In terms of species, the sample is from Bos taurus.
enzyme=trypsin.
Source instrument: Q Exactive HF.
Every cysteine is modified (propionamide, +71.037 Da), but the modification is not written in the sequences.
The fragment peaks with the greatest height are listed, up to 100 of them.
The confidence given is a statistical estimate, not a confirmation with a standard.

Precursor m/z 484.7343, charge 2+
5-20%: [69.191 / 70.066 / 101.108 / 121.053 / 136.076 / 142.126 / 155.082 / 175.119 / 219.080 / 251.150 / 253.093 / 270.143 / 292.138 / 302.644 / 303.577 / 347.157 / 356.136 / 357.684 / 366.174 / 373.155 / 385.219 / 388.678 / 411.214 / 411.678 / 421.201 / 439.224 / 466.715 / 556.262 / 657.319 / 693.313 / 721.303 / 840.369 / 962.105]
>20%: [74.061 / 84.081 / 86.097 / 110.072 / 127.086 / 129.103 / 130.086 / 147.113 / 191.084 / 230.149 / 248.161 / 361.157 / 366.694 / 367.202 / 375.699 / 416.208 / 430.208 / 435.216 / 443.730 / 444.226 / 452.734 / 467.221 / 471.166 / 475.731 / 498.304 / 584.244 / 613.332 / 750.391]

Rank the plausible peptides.
1. M[Oxidation]AHDIHTK | 99%

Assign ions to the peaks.
y1 (147.113), y2 (248.161), y3 (385.219), y4 (498.304), y5 (613.332), y6 (750.391), y6++ (375.699), y7++ (411.214), b2 (219.080), b3 (356.136), b4 (471.166), b5 (584.244), b6 (721.303), b6++ (361.157), b7++ (411.678), y1-H2O (129.103), y1-NH3 (130.086), y2-H2O (230.149), y6-H2O++ (366.694), b2-CH4SO (155.082), a2 (191.084), a6 (693.313), precursor-CH4SO++ (452.734), precursor-H2O++ (475.731), int IH (251.150), int HD (253.093), Imm-T (74.061), Imm-K-NH3 (84.081), Imm-L/I (86.097), Imm-K (101.108), Imm-H (110.072)

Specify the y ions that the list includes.
y1, y2, y3, y4, y5, y6 and y7.

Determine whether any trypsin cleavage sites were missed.
Zero.

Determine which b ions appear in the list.
b2, b3, b4, b5, b6 and b7.